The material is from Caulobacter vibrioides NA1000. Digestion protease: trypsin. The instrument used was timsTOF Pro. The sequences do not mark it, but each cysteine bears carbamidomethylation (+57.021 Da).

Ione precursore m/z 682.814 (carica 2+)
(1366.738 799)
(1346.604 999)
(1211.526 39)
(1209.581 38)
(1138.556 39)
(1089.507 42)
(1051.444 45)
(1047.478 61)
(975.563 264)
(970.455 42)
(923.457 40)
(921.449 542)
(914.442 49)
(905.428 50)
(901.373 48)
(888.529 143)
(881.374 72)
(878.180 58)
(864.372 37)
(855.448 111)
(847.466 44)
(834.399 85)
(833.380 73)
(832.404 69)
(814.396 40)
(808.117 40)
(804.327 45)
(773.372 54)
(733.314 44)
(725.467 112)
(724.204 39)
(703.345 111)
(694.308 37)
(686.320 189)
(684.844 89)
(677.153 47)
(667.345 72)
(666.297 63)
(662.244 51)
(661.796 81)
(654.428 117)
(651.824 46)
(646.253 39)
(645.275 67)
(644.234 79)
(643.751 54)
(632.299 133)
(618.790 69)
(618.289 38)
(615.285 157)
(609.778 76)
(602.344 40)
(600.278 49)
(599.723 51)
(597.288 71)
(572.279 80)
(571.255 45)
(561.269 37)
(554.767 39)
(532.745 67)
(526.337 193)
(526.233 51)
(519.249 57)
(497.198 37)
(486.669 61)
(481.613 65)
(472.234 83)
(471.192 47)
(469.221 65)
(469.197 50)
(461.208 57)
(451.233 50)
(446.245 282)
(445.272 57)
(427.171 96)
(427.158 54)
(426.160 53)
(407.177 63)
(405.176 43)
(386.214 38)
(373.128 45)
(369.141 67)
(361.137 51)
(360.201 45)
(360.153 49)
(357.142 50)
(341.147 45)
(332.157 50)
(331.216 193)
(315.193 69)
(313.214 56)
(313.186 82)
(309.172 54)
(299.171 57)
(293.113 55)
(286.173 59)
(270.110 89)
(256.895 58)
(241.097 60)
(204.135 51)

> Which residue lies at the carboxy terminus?
Arginine, written R.

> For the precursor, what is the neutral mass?
That works out to 1363.613 Da: (m/z − 1.00728) × 2.

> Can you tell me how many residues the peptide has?
Residues: 12.

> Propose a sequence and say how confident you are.
EQADAFAADDRR (prob. 99%)

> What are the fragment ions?
y8 at 921.449, y3 at 446.245, y2 at 331.216, y6-17 at 686.320, y5-17 at 615.285, y6 at 703.345, y11-17(2+) at 609.778, y7-17 at 833.380, y7-18 at 832.404, b4-18 at 426.160, b9-18 at 901.373, b7 at 733.314, int ADAF at 405.176, y10-18 at 1089.507, y11(2+) at 618.289, b5-18 at 497.198, y4 at 561.269

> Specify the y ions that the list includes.
y2, y3, y4, y6, y8 and y11.

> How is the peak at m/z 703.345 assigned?
That peak, m/z 703.345, is y6: the last 6 residues (AADDRR), charge 1+.